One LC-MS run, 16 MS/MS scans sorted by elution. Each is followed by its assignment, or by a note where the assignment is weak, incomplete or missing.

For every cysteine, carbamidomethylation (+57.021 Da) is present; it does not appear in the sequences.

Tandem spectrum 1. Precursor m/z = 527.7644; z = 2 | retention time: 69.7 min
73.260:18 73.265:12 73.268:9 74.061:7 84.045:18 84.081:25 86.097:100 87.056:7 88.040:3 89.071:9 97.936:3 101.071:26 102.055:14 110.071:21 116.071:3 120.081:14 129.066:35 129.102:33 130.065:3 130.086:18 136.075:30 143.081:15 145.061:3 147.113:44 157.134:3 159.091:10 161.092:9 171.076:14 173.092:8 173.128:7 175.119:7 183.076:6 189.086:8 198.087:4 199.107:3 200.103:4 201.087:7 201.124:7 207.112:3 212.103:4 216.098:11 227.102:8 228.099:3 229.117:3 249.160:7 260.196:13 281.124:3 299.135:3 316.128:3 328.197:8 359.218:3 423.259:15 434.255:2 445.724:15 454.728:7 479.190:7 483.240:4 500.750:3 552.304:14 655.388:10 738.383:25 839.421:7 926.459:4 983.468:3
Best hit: AGSTWEYLK (prob. 99%)
Protein match: ADF-H domain-containing protein (NEMVEDRAFT_v1g236760, A7RYS8)
Peak labels: 74.061 -> imm T, 84.045 -> imm E-H2O, 84.081 -> imm K-NH3, 86.097 -> imm L/I, 101.071 -> a2, 102.055 -> imm E, 129.066 -> b2, 129.102 -> y1-H2O, 130.086 -> y1-NH3, 136.075 -> imm Y, 145.061 -> int(GS), 147.113 -> y1, 159.091 -> imm W, 161.092 -> int(ST-CO), 171.076 -> int(ST-H2O), 189.086 -> int(ST), 198.087 -> b3-H2O, 216.098 -> b3, 260.196 -> y2, 299.135 -> b4-H2O, 316.128 -> int(WE), 423.259 -> y3, 454.728 -> y7-H2O^2, 479.190 -> int(WEY), 483.240 -> y8-H2O^2, 552.304 -> y4, 738.383 -> y5, 839.421 -> y6, 926.459 -> y7, 983.468 -> y8

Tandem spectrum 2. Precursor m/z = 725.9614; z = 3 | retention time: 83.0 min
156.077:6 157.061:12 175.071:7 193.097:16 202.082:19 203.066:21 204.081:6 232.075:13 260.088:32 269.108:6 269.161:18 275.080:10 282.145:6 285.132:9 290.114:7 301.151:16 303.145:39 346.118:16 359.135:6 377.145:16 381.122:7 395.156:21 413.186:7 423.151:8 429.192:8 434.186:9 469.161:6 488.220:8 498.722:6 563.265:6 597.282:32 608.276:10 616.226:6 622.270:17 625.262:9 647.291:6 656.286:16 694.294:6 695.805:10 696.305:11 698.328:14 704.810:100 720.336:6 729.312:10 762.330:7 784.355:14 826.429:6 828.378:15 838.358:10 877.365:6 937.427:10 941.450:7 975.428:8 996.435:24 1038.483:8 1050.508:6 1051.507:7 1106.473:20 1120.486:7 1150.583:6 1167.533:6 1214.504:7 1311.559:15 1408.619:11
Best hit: SDGYCANPPSMPDHNVMHF (prob. 99%)
Protein match: SCP domain-containing protein (NEMVEDRAFT_v1g120998, A7SJW5)
Peak labels: 175.071 -> a2, 203.066 -> b2, 204.081 -> int(CA-CO), 232.075 -> int(CA), 260.088 -> b3, 269.108 -> int(MH), 282.145 -> int(PPS), 285.132 -> y2-H2O, 303.145 -> y2, 346.118 -> int(CAN), 381.122 -> int(GYC), 395.156 -> a4, 413.186 -> int(PPSM), 423.151 -> b4, 434.186 -> y3, 498.722 -> y8^2, 625.262 -> int(PPSMPD), 647.291 -> y5, 656.286 -> y11^2, 694.294 -> int(PDHNVM), 695.805 -> y12-H2O^2, 696.305 -> y12-H2O^2 iso1, 704.810 -> y12^2, 784.355 -> y6, 877.365 -> y15^2, 996.435 -> y8, 1214.504 -> y10, 1311.559 -> y11, 1408.619 -> y12

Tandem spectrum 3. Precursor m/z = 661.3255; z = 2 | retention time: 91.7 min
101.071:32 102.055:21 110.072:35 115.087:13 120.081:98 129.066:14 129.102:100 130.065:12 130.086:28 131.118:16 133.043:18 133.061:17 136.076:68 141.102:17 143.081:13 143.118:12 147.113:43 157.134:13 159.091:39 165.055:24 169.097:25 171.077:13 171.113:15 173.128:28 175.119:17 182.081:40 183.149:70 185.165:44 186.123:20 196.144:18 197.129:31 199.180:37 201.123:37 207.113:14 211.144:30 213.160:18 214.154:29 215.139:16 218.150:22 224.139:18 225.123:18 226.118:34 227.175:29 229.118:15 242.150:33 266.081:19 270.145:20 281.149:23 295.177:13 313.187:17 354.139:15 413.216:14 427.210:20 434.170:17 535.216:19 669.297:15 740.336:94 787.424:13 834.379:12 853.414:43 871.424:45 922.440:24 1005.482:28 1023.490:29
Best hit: TDHPFAAISTVY (prob. 99%)
Protein match: Gelsolin-like domain-containing protein (NEMVEDRAFT_v1g158484, A7RGV0)
Peak labels: 110.072 -> imm H, 120.081 -> imm F, 136.076 -> imm Y, 182.081 -> y1, 281.149 -> y2, 354.139 -> b3, 427.210 -> b8^2, 669.297 -> b6, 740.336 -> b7, 853.414 -> b8, 922.440 -> b9-H2O, 1023.490 -> b10-H2O

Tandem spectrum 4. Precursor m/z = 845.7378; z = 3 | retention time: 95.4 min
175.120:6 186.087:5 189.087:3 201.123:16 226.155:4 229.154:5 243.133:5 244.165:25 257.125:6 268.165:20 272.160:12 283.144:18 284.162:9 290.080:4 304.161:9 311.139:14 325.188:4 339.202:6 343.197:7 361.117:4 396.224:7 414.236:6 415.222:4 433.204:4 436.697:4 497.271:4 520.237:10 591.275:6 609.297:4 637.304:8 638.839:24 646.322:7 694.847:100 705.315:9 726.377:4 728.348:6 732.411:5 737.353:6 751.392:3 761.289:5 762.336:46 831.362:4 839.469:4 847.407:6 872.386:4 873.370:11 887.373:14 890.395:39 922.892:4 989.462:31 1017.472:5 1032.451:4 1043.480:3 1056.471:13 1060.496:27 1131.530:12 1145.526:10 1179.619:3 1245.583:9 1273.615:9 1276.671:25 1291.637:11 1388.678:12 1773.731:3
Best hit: TVAAATQTLCEAANAAVQGNASEER at M+2 (prob. 99%)
Protein match: Talin (NEMVEDRAFT_v1g159935, A7RL15)
Peak labels: 175.120 -> y1, 186.087 -> int(AN), 201.123 -> b2, 244.165 -> a3, 257.125 -> int(AAN), 272.160 -> b3, 290.080 -> int(CE), 304.161 -> y2, 325.188 -> b4-H2O, 343.197 -> b4, 361.117 -> int(CEA), 396.224 -> b5-H2O, 414.236 -> b5, 433.204 -> y3, 436.697 -> y8-H2O^2, 497.271 -> b6-H2O, 520.237 -> y4, 591.275 -> y5, 705.315 -> y6, 726.377 -> b8-H2O, 762.336 -> y7, 839.469 -> b9-H2O, 872.386 -> y8-H2O, 873.370 -> y8-NH3, 890.395 -> y8, 989.462 -> y9, 1043.480 -> y10-NH3, 1060.496 -> y10, 1131.530 -> y11, 1245.583 -> y12

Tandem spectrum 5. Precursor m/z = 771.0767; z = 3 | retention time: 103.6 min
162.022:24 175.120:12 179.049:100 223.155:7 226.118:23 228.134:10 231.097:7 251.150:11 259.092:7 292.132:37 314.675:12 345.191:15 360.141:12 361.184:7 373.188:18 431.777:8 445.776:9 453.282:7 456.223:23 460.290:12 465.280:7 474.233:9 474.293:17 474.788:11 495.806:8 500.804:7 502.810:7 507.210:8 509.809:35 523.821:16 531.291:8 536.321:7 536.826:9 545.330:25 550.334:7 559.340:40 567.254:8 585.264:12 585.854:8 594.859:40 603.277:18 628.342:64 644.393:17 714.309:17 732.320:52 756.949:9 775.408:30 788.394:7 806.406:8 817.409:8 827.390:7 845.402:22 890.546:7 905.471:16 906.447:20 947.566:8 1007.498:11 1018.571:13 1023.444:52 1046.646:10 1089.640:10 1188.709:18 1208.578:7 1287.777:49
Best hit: no reliable match

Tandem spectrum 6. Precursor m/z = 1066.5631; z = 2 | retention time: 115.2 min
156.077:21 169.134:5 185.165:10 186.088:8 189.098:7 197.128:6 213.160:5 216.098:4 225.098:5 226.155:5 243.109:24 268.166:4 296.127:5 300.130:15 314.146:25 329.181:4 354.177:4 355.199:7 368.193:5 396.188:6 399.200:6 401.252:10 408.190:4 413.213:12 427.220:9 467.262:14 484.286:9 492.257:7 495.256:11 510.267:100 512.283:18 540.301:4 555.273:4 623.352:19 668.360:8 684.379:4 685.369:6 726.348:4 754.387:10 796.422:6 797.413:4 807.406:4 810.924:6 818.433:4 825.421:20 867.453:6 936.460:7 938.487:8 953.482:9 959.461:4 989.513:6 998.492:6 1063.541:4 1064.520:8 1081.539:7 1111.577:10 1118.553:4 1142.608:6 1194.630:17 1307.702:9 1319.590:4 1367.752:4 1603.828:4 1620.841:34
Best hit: LVGGGQPSEILQQAMLPVASH (prob. 99%)
Protein match: Peptidase S1 domain-containing protein (NEMVEDRAFT_v1g2158, A7SZF8)
Peak labels: 156.077 -> y1, 169.134 -> int(PV-CO), 185.165 -> a2, 186.088 -> int(GQ), 197.128 -> int(PV), 213.160 -> b2, 225.098 -> y2-H2O, 243.109 -> y2, 268.166 -> int(PVA), 300.130 -> int(GGGQ), 314.146 -> y3, 355.199 -> int(PVAS), 413.213 -> y4, 427.220 -> int(PSEI), 484.286 -> a6, 492.257 -> y5-H2O, 495.256 -> b6-NH3, 510.267 -> y5, 512.283 -> b6, 540.301 -> int(PSEIL), 623.352 -> y6, 668.360 -> int(PSEILQ), 754.387 -> y7, 797.413 -> a9, 807.406 -> b9-H2O, 810.924 -> y15^2, 825.421 -> b9, 936.460 -> y9-NH3, 938.487 -> b10, 953.482 -> y9, 1063.541 -> y10-H2O, 1064.520 -> y10-NH3, 1081.539 -> y10, 1194.630 -> y11, 1307.702 -> b13, 1603.828 -> y15-NH3, 1620.841 -> y15

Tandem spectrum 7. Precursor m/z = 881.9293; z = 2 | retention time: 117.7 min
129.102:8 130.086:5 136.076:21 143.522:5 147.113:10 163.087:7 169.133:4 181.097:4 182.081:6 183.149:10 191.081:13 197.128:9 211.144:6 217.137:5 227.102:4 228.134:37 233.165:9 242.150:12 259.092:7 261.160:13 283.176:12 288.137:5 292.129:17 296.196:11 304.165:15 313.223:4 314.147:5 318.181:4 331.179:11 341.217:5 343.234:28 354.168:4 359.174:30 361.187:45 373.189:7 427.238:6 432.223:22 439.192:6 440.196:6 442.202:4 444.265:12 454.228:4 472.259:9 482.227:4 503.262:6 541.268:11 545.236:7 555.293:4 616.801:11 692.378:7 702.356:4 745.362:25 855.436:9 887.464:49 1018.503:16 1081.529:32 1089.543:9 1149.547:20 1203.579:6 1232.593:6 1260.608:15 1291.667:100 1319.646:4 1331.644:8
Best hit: (carb)-FLGAAGNAMPTSCVPVK (prob. 90%)
Peak labels: 129.102 -> y1-H2O, 130.086 -> y1-NH3, 147.113 -> y1, 163.087 -> a1, 191.081 -> b1, 242.150 -> int(LGA), 296.196 -> int(VPV), 304.165 -> b2, 314.147 -> int(AAGN), 343.234 -> y3, 361.187 -> b3, 432.223 -> b4, 503.262 -> b5, 545.236 -> int(PTSCV), 745.362 -> b8, 887.464 -> y8, 1018.503 -> y9, 1089.543 -> y10, 1203.579 -> y11, 1260.608 -> y12, 1331.644 -> y13

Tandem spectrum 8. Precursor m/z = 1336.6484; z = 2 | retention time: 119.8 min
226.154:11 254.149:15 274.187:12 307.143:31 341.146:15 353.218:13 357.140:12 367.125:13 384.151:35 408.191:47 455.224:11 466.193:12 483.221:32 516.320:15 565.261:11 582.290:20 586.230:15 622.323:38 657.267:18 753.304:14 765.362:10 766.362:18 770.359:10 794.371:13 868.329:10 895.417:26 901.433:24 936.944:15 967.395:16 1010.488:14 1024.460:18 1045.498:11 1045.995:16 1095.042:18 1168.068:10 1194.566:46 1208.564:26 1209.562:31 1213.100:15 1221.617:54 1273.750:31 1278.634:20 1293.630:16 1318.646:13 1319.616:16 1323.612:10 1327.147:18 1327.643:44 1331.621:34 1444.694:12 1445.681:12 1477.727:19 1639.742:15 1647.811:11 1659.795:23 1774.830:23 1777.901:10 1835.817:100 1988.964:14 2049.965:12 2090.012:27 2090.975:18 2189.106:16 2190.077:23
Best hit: DNPGVVTTLDNTLHGLETGDTITCK at M+1 (prob. 99%)
Protein match: E1 ubiquitin-activating enzyme (NEMVEDRAFT_v1g168765, A7SBV9)
Peak labels: 254.149 -> int(PGV), 307.143 -> y2, 353.218 -> int(PGVV), 367.125 -> b4-NH3, 384.151 -> b4, 408.191 -> y3, 455.224 -> a5, 466.193 -> b5-NH3, 483.221 -> b5, 565.261 -> b6-NH3, 582.290 -> b6, 622.323 -> y5, 766.362 -> b8-H2O, 794.371 -> y7, 895.417 -> y8, 1024.460 -> y9, 1045.498 -> y19^2, 1045.995 -> y19^2 iso1, 1095.042 -> y20^2, 1194.566 -> y11, 1209.562 -> b12-H2O, 1213.100 -> y23-NH3^2, 1221.617 -> y23^2, 1278.634 -> y24^2, 1327.147 -> precursor-H2O^2, 1327.643 -> precursor-NH3^2, 1331.621 -> y12, 1444.694 -> y13, 1477.727 -> b14, 1647.811 -> b16, 1659.795 -> y15, 1774.830 -> y16, 1988.964 -> y18, 2049.965 -> b20, 2090.012 -> y19

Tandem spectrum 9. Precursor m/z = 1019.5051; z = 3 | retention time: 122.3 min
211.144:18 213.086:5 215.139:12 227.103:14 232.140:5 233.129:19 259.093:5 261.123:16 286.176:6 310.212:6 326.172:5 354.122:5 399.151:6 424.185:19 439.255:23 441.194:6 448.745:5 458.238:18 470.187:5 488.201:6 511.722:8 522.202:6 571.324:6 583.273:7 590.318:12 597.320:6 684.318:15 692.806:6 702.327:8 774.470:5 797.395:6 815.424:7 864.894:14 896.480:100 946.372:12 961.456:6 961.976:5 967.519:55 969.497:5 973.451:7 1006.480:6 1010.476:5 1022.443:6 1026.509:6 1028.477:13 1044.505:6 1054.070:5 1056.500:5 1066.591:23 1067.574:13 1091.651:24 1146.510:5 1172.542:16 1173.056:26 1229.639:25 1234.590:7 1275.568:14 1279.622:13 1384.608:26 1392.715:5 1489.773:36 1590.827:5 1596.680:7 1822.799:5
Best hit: ETDAALTLQTPCYTPYYVAPEVLGPER at M+2 (prob. 99%)
Protein match: non-specific serine/threonine protein kinase (NEMVEDRAFT_v1g207834, A7S729)
Peak labels: 213.086 -> b2-H2O, 215.139 -> int(LT), 227.103 -> int(PE), 233.129 -> int(PY-CO), 261.123 -> int(PY), 286.176 -> int(ALT), 326.172 -> int(PEV), 399.151 -> b4-H2O, 424.185 -> int(PYY), 439.255 -> int(PEVL), 448.745 -> y8^2, 458.238 -> y4, 470.187 -> b5-H2O, 488.201 -> b5, 522.202 -> int(TPCY), 571.324 -> y5, 583.273 -> b6-H2O, 684.318 -> b7-H2O, 702.327 -> b7, 797.395 -> b8-H2O, 815.424 -> b8, 896.480 -> y8, 967.519 -> y9, 1026.509 -> b10-H2O, 1044.505 -> b10, 1056.500 -> y18^2, 1066.591 -> y10, 1229.639 -> y11, 1392.715 -> y12, 1489.773 -> y13, 1590.827 -> y14

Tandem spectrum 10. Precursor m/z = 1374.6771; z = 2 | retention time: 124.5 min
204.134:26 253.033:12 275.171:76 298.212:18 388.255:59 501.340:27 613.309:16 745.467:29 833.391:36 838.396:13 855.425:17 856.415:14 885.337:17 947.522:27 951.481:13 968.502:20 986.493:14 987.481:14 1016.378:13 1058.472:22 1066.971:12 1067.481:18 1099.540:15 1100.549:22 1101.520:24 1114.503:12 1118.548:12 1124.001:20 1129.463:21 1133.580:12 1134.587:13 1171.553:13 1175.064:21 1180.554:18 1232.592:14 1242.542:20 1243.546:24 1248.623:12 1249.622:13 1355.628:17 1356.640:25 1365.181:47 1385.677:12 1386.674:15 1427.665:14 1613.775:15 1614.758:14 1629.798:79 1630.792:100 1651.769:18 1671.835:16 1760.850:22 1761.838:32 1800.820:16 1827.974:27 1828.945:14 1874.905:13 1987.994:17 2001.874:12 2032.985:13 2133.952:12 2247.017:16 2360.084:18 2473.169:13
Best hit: IGLDTN(deam)TGTLMPFHDADSDMLLIAGK at M+1 (prob. 85%); else IGLDTNTGTLMPFHDADSDMLLIAGK at M+2 (prob. 5%)
Protein match: Coronin (NEMVEDRAFT_v1g157985, A7RFP3)
Peak labels, assuming the first: 204.134 -> y2, 275.171 -> y3, 298.212 -> int(LIA), 388.255 -> y4, 501.340 -> y5, 745.467 -> y7, 856.415 -> b9-H2O, 947.522 -> y9, 987.481 -> b10, 1058.472 -> b20-H2O^2, 1100.549 -> b11-H2O, 1101.520 -> b11-NH3, 1118.548 -> b11, 1124.001 -> b21^2, 1133.580 -> y11, 1134.587 -> y11 iso1, 1171.553 -> b22-H2O^2, 1175.064 -> y22^2, 1180.554 -> b22^2, 1232.592 -> y23^2, 1248.623 -> y12, 1249.622 -> y12 iso1, 1365.181 -> precursor-H2O^2, 1385.677 -> y13, 1386.674 -> y13 iso1, 1614.758 -> b15, 1629.798 -> y15, 1630.792 -> y15 iso1, 1760.850 -> y16, 1761.838 -> y16 iso1, 1800.820 -> b17, 2133.952 -> b20, 2247.017 -> b21, 2360.084 -> b22, 2473.169 -> b23

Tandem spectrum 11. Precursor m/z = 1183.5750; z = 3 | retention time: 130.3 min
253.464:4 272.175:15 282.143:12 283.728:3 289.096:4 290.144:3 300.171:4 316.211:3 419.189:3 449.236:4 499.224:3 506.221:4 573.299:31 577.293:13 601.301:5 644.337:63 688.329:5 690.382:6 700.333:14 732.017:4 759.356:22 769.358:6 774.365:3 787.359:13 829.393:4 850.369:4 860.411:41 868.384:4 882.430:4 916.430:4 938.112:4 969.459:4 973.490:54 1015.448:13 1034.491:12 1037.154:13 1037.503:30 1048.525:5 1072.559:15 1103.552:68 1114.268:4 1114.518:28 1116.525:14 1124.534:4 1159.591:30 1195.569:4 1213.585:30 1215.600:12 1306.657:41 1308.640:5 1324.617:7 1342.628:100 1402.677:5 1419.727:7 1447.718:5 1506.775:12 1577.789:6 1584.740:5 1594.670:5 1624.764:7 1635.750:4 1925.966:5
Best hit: SHTTPNETFVVEPPSPSYASLFSVITDAPSVDR at M+1 (prob. 99%)
Protein match: MPN domain-containing protein (NEMVEDRAFT_v1g93668, A7RU83)
Peak labels: 282.143 -> int(PPS), 290.144 -> y2, 419.189 -> int(PSYA), 499.224 -> b9-H2O^2, 506.221 -> int(PSYAS), 573.299 -> y5, 644.337 -> y6, 688.329 -> int(PNETFV), 759.356 -> y7, 850.369 -> b8-H2O, 860.411 -> y8, 868.384 -> b8, 973.490 -> y9, 1015.448 -> b9, 1072.559 -> y10, 1103.552 -> y21^2, 1114.518 -> b10, 1159.591 -> y11, 1195.569 -> b11-H2O, 1213.585 -> b11, 1306.657 -> y12, 1324.617 -> b12-H2O, 1342.628 -> b12, 1419.727 -> y13, 1506.775 -> y14, 1577.789 -> y15

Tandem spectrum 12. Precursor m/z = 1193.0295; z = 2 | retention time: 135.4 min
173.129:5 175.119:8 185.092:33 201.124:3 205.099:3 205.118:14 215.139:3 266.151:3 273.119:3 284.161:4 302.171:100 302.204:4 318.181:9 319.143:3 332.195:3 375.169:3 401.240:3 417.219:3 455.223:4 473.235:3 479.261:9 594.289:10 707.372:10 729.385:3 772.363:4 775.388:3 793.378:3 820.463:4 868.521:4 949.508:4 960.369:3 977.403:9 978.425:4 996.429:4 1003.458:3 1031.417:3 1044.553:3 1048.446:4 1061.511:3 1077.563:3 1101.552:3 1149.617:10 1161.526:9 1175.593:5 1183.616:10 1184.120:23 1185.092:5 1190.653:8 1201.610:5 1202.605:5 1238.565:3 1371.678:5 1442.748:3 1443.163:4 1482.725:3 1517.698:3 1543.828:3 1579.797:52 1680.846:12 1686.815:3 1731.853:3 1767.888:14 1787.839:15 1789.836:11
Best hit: DGQGNDYNLAIEQDCAFAVPSV at M+2 (prob. 85%); else anything else (prob. 15%)
Protein match: cathepsin X (NEMVEDRAFT_v1g117697, A7SGN5)
Peak labels: 205.118 -> y2, 273.119 -> a3, 284.161 -> y3-H2O, 302.171 -> y3, 318.181 -> int(FAV), 401.240 -> y4, 960.369 -> b9-NH3, 977.403 -> b9, 1031.417 -> b10-NH3, 1048.446 -> b10, 1161.526 -> b11

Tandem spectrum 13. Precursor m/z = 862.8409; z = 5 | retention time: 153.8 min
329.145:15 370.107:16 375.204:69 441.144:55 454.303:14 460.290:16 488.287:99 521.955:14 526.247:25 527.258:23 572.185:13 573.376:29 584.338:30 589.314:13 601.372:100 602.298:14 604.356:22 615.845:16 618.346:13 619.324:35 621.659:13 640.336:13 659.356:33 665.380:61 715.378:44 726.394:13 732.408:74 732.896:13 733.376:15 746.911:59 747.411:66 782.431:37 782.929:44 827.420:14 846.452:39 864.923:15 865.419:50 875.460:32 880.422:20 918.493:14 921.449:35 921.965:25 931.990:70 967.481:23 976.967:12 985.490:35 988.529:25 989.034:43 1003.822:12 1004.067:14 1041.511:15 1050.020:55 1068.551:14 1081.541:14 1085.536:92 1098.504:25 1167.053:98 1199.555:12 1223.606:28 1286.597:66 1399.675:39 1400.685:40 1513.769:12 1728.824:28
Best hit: LPHVDDKIQAIVYAQGNLYAEQISELLSTMSFDDDKLK at M+2 (prob. 98%)
Protein match: DUF4476 domain-containing protein (NEMVEDRAFT_v1g215767, A7SQC8)
Peak labels: 329.145 -> int(AEQ), 521.955 -> b14^3, 615.845 -> b11^2, 618.346 -> y5, 621.659 -> b17^3, 659.356 -> b18^3, 665.380 -> b12^2, 733.376 -> y6, 746.911 -> b13^2, 747.411 -> b13^2 iso1, 782.431 -> b14^2, 782.929 -> b14^2 iso1, 846.452 -> b15^2, 864.923 -> y15^2, 865.419 -> y15^2 iso1, 918.493 -> b8, 921.449 -> y16^2, 931.990 -> b17^2, 967.481 -> y8, 976.967 -> y17-NH3^2, 985.490 -> y17^2, 988.529 -> b18^2, 989.034 -> b18^2 iso1, 1041.511 -> y18-NH3^2, 1050.020 -> y18^2, 1085.536 -> y19^2, 1098.504 -> y9, 1167.053 -> y20^2, 1199.555 -> y10, 1223.606 -> y21^2, 1286.597 -> y11, 1399.675 -> y12, 1400.685 -> y12 iso1, 1728.824 -> y15

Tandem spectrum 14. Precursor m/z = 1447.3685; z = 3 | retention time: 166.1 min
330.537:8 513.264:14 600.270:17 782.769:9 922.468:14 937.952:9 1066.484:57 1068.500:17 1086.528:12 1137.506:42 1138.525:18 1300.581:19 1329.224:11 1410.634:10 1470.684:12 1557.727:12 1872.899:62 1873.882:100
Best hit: LIENSSEIEALASSVPTSAGVYFVPAFSGLYAPYWQMDAR at M+3 (prob. 40%); else LIEN(deam)SSEIEALASSVPTSAGVYFVPAFSGLYAPYWQMDAR at M+2 (prob. 20%); else anything else (prob. 40%)
Peak labels, assuming the first: 1066.484 -> y8, 1068.500 -> b10-H2O, 1086.528 -> b10, 1137.506 -> y9, 1300.581 -> y10, 1470.684 -> y12, 1557.727 -> y13, 1872.899 -> y16

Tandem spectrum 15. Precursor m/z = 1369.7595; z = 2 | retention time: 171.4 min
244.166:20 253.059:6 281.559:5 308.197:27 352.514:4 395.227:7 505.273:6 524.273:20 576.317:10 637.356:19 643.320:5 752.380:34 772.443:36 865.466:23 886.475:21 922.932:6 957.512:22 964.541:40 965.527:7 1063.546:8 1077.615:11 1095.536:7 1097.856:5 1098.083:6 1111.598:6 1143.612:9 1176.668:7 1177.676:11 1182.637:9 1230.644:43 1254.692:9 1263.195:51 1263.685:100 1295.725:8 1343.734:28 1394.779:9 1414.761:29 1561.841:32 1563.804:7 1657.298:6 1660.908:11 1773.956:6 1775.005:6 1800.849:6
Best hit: VLPPISELDLVFAISSVANPVANFPK at M+1 (prob. 99%)
Protein match: VWFA domain-containing protein (NEMVEDRAFT_v1g207953, A7S7E3)
Peak labels: 244.166 -> y2, 308.197 -> int(LPP), 395.227 -> int(PPIS), 505.273 -> y4, 524.273 -> int(PPISE), 576.317 -> y5, 637.356 -> int(PPISEL), 772.443 -> y7, 886.475 -> y8, 957.512 -> y9, 964.541 -> b9, 1077.615 -> b10, 1143.612 -> y11, 1176.668 -> b11, 1177.676 -> b11 iso1, 1230.644 -> y12, 1254.692 -> y24-NH3^2, 1263.195 -> y24^2, 1343.734 -> y13, 1394.779 -> b13, 1414.761 -> y14, 1561.841 -> y15, 1660.908 -> y16, 1773.956 -> y17

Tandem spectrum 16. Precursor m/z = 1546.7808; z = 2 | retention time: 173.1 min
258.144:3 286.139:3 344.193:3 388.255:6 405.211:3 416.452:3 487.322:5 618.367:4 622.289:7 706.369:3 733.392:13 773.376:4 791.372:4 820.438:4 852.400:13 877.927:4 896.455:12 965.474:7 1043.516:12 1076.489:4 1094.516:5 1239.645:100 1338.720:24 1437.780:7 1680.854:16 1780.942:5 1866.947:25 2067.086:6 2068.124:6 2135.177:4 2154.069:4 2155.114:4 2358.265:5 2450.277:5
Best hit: FDGILGMGFSSISVDQVVPVFYDMVLQK at M+1 (prob. 90%)
Protein match: Peptidase A1 domain-containing protein (NEMVEDRAFT_v1g81470, A7RH56)
Peak labels: 258.144 -> y2-NH3, 286.139 -> int(DGI), 388.255 -> y3, 487.322 -> y4, 618.367 -> y5, 622.289 -> int(PVFYD), 733.392 -> y6, 773.376 -> b8-H2O, 791.372 -> b8, 896.455 -> y7, 1043.516 -> y8, 1094.516 -> b11-H2O, 1239.645 -> y10, 1338.720 -> y11, 1437.780 -> y12, 1680.854 -> y14, 1866.947 -> y16, 2067.086 -> y18

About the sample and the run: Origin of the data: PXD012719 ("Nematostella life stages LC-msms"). The sample was sourced from Nematostella vectensis. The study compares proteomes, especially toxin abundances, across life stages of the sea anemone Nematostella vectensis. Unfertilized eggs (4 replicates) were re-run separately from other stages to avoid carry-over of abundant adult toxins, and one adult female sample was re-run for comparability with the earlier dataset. Digestion: trypsin. The instrument in this experiment was Q Exactive; ions were fragmented by HCD.